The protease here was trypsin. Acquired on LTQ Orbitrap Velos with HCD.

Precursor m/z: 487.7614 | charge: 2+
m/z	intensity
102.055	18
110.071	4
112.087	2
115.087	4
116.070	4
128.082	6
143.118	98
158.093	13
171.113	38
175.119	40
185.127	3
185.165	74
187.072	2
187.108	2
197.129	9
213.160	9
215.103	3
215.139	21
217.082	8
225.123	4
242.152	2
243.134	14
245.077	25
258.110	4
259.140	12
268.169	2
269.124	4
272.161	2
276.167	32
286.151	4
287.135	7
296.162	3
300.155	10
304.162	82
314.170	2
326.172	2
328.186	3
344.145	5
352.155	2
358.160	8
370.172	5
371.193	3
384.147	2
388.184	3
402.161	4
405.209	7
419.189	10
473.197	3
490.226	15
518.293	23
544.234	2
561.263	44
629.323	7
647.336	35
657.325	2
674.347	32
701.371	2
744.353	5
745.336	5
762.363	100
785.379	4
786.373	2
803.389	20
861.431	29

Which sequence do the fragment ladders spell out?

The precursor m/z of 487.7614 at charge 2+ translates to a neutral mass of 973.508 Da.

y fragments, read from the C-terminus, starting with one water and one proton (19.018):
y1 175.119: +156.101 = R
y2 276.167: +101.048 = T
y3 405.209: +129.042 = E
y4 518.293: +113.084 = L/I
y5 647.336: +129.043 = E
y6 762.363: +115.027 = D
y7 861.431: +99.068 = V
From: last y ion; to: whole peptide (MH+); difference: 113.08 = L/I

b series, reading in from the N-terminus, initial value a proton (1.007):
b2 213.160: +212.153 = tentatively L/I + V, order unknown
b3 328.186: +115.026 = D

The match is LVDELETR (calculated mass 973.508 Da). Telling L from I takes more than these masses.

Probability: 99%
Peak identities: y1 175.119; y2 276.167; y3 405.209; y4 518.293; y5 647.336; y6 762.363; y7 861.431; b2 213.160; b3 328.186; y1-NH3 158.093; y2-NH3 259.140; y3-NH3 388.184; y5-H2O 629.323; y6-H2O 744.353; y6-NH3 745.336; a2 185.165; int. VD-CO 187.108; int. VD 215.103; int. EL-CO 215.139; int. DE-CO 217.082; int. EL-H2O 225.123; int. EL 243.134; int. DE 245.077; int. VDE 344.145; int. DEL 358.160; imm E 102.055; imm R-NH3 112.087
Looks chimeric with: GLELAADER (2+), giving b2 171.113; b3 300.155; y2 304.162; y3 419.189; y4 490.226; y5 561.263; y6 674.347; y7 803.389